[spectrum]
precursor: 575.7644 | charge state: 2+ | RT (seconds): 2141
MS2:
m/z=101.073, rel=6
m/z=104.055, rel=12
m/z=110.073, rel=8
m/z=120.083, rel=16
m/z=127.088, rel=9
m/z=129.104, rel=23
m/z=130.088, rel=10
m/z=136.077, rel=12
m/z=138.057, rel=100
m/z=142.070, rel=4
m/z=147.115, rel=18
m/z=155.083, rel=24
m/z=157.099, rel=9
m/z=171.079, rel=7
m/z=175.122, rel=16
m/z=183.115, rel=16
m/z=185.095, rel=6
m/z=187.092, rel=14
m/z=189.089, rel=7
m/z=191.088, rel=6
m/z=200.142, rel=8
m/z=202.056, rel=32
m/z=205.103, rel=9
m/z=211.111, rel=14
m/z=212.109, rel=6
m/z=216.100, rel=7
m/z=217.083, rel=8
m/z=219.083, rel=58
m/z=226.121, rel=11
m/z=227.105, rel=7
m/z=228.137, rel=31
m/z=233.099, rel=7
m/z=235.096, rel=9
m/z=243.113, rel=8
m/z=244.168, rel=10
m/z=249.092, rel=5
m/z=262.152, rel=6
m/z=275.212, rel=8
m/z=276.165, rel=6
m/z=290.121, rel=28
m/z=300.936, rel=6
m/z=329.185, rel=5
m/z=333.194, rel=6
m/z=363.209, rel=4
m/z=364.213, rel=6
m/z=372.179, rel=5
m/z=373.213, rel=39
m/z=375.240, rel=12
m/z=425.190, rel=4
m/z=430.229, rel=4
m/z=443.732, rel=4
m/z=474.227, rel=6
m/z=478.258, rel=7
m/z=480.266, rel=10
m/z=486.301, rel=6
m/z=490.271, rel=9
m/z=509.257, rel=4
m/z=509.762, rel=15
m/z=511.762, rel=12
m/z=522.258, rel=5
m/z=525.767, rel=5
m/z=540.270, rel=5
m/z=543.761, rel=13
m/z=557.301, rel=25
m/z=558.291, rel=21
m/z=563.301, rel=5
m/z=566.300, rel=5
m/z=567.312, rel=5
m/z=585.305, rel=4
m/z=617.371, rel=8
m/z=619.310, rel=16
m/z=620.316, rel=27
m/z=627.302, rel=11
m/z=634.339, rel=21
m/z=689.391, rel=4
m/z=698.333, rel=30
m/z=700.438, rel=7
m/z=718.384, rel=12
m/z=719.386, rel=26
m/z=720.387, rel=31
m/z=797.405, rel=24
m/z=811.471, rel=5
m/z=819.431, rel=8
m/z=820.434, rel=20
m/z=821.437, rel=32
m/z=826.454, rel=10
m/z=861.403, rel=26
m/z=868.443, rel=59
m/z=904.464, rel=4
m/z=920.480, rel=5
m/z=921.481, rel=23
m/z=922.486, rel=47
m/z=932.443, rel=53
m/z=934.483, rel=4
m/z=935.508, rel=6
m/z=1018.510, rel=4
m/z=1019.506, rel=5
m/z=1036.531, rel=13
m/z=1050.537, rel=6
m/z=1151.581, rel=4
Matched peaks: y1 +R (175.122); y2 +S (262.152); y3 +A (333.194); y4 +F (480.266); y5 +M[Oxidation] (627.302); y6 +A (698.333); y7 +Y (861.403); y8 +A (932.443); b2 +AM[Oxidation] (219.083); b3 +A (290.121); y5-CH4SO (563.301); y6-CH4SO (634.339); y7-CH4SO (797.405); y8-CH4SO (868.443); b2-CH4SO (155.083); b3-CH4SO (226.121); a2 (191.088); precursor-CH4SO++ (543.761); immonium M (104.055); immonium F (120.083); immonium Y (136.077)
Peptide matches:
1. AM[Oxidation]AYAM[Oxidation]FASR | very strong
Modified residues: oxidation on M2 and oxidation on M6
Elemental formula: C49H75N13O15S2
Calculated monoisotopic mass: 1149.4947 Da
Precursor mass error: +17.0 ppm
Explained intensity: 32%
Bonds covered: 8 of 9
Measured neutral mass: 1149.514 Da
Residues whose order the peaks leave open: A1-M2
Looks chimeric with: LNTTVEDVTR/2 at m/z 574.31, with b2 (228.137); b3 (329.185); y3 (375.240); y4 (490.271); y5 (619.310); y6 (718.384); y7 (819.431); y8 (920.480)

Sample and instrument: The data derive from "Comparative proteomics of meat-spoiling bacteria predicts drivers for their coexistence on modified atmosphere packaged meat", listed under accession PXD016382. Sample details: material: bacterial cells; medium: meat simulation medium; time: exponential growth phase. Proteins were digested with trypsin. Note that the data were acquired on Q Exactive HF-X with HCD fragmentation.